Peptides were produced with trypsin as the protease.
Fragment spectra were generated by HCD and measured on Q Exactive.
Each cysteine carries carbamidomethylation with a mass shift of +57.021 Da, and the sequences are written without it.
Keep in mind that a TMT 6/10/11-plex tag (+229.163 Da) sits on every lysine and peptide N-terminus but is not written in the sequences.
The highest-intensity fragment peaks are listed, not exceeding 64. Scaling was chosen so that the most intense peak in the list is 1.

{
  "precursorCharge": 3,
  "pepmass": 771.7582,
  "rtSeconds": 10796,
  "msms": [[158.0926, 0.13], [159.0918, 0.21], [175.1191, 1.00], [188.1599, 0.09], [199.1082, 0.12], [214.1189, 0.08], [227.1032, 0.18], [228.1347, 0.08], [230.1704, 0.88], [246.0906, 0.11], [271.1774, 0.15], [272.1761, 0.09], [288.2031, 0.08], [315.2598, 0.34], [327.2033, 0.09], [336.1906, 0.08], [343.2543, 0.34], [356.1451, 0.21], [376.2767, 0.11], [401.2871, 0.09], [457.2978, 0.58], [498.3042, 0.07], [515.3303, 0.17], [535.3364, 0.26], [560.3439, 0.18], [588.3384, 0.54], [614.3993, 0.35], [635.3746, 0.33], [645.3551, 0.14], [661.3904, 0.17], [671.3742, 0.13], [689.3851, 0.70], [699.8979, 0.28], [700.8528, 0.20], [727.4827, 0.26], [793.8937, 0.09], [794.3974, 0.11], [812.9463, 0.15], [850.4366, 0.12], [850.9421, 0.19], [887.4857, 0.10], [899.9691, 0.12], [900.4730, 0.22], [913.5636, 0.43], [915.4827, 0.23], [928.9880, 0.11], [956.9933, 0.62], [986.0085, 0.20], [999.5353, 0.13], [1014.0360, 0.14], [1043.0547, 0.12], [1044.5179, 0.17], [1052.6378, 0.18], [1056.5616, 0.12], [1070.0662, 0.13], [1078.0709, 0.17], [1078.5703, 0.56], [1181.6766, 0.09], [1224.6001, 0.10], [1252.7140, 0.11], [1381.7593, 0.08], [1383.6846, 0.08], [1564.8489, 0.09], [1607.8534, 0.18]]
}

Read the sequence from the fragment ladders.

The precursor's neutral mass is 2312.253 Da, given m/z 771.7582 and charge 3+.

y ions, from the C-terminus, starting at water plus a proton (19.018):
y1 175.1191: +156.1013 = R
y2 288.2031: +113.0840 = L/I
y3 401.2871: +113.0840 = L/I
y4 515.3303: +114.0432 = N
y5 614.3993: +99.0690 = V
y6 727.4827: +113.0834 = L/I
y7 913.5636: +186.0809 = W
From the last y ion up to MH+: 1399.70 = a gap that this step does not resolve

b ladder, read from the N-terminal end, beginning with a proton (1.007):
b1 343.2543: +342.2470 = L/I with the terminal +229.16
b2 457.2978: +114.0435 = N
b3 588.3384: +131.0406 = M
b4 689.3851: +101.0467 = T
b6 915.4827: +226.0976 = possibly E + P
b7 1044.5179: +129.0352 = E

From b 1044.5179, y 913.5636 and the neutral mass: 356.19 = a gap that this step does not resolve

Combined: LNMT<gap 226.0976>E<gap 356.19>WLVNLLR. These steps give only the mass of each gap. Leu and Ile weigh the same, so both are written L.

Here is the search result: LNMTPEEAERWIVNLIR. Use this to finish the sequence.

The gap of 226.0976 is PE, calculated 226.095.
The gap of 356.19 is AER, calculated 356.181.
Whole peptide: calculated 2312.251 Da, measured 2312.253.

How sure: 99%
Assigned peaks:
* 158.0926 = y1-17
* 159.0918 = imm(W)
* 175.1191 = y1
* 199.1082 = internal-TP
* 214.1189 = internal-VN
* 227.1032 = internal-PE
* 228.1347 = internal-NL
* 230.1704 = whole tag
* 246.0906 = internal-NM
* 271.1774 = y2-17
* 288.2031 = y2
* 315.2598 = a1
* 327.2033 = internal-IVN
* 343.2543 = b1
* 356.1451 = internal-PEE
* 401.2871 = y3
* 457.2978 = b2
* 498.3042 = y4-17
* 515.3303 = y4
* 535.3364 = y8(2+)
* 560.3439 = a3
* 588.3384 = b3
* 614.3993 = y5
* 635.3746 = y10(2+)
* 661.3904 = a4
* 671.3742 = b4-18
* 689.3851 = b4
* 699.8979 = y11(2+)
* 700.8528 = b10(2+)
* 727.4827 = y6
* 793.8937 = b11(2+)
* 794.3974 = b11(2+) 13C
* 812.9463 = y13(2+)
* 850.4366 = b12(2+)
* 850.9421 = b12(2+) 13C
* 887.4857 = a6
* 899.9691 = b13(2+)
* 900.4730 = b13(2+) 13C
* 913.5636 = y7
* 915.4827 = b6
* 928.9880 = y15(2+)
* 956.9933 = b14(2+)
* 986.0085 = y16(2+)
* 1044.5179 = b7
* 1052.6378 = y8-17
* 1181.6766 = y9-17
* 1252.7140 = y10-17
* 1381.7593 = y11-17
* 1383.6846 = b10-17
* 1607.8534 = y13-17